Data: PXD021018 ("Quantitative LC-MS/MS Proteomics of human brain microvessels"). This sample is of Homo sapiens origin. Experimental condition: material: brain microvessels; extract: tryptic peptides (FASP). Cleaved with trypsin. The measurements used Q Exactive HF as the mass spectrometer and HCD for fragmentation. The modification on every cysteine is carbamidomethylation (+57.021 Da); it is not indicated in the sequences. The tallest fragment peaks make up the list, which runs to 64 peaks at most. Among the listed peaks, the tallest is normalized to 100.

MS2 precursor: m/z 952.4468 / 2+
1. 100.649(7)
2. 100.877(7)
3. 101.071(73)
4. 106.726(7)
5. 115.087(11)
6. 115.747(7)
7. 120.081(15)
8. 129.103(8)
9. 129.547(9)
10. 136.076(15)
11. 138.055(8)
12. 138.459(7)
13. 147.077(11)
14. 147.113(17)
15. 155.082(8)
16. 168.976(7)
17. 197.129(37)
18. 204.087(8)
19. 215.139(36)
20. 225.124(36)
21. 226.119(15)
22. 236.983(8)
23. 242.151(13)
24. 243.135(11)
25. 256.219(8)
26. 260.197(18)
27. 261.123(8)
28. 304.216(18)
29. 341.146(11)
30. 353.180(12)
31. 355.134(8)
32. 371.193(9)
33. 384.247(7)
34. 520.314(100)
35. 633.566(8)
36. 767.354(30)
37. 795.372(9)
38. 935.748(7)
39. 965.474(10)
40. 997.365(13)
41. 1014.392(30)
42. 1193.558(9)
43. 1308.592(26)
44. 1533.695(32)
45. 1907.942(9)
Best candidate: ELQPQDNNGLCDPYIK
Match confidence: 0.99
Calculated mass: 1902.8782 Da
Bond coverage: 9 of 15
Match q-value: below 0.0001
Source protein: Myoferlin (MYOF, Q9NZM1)
Protein's organism: Homo sapiens
Cleavage: one end was not made by the enzyme
Peak assignments:
* 101.071 = imm(Q)
* 129.103 = y1-H2O
* 136.076 = imm(Y)
* 147.113 = y1
* 215.139 = a2
* 225.124 = b2-H2O
* 226.119 = int(QP)
* 242.151 = int(LQ)
* 243.135 = b2
* 260.197 = y2
* 261.123 = int(PY)
* 341.146 = int(PQD)
* 353.180 = b3-H2O
* 371.193 = b3
* 520.314 = y4
* 767.354 = y13++
* 795.372 = y6
* 965.474 = y8
* 1193.558 = y10
* 1308.592 = y11
* 1533.695 = y13